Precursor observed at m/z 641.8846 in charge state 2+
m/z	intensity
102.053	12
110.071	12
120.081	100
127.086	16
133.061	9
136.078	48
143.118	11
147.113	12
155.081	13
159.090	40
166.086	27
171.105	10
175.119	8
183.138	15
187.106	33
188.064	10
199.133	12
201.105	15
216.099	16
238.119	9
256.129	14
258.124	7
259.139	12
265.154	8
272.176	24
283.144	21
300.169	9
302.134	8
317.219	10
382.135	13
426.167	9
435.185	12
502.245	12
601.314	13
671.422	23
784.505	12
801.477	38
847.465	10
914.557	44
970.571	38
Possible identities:
1) GPTLIELLEGLK [0.99]
PTMs: none; Elemental formula: C59H103N13O18; Precursor error: +0.2 ppm; Share of listed intensity explained: 20%; Backbone bonds with an ion: 6 of 11; Neutral mass: 1281.755 Da; Residues whose order the peaks leave open: G1-P2, E6-E9, G10-L11
Peak labels:
102.053	12	?
110.071	12	?
120.081	100	?
127.086	16	a2
133.061	9	?
136.078	48	?
143.118	11	?
147.113	12	y1
155.081	13	b2
159.090	40	?
166.086	27	?
171.105	10	?
175.119	8	?
183.138	15	?
187.106	33	?
188.064	10	?
199.133	12	?
201.105	15	?
216.099	16	?
238.119	9	b3-H2O
256.129	14	b3
258.124	7	?
259.139	12	?
265.154	8	?
272.176	24	?
283.144	21	?
300.169	9	?
302.134	8	?
317.219	10	y3
382.135	13	?
426.167	9	?
435.185	12	?
502.245	12	?
601.314	13	?
671.422	23	?
784.505	12	?
801.477	38	y7
847.465	10	?
914.557	44	y8
970.571	38	?

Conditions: Digestion: trypsin.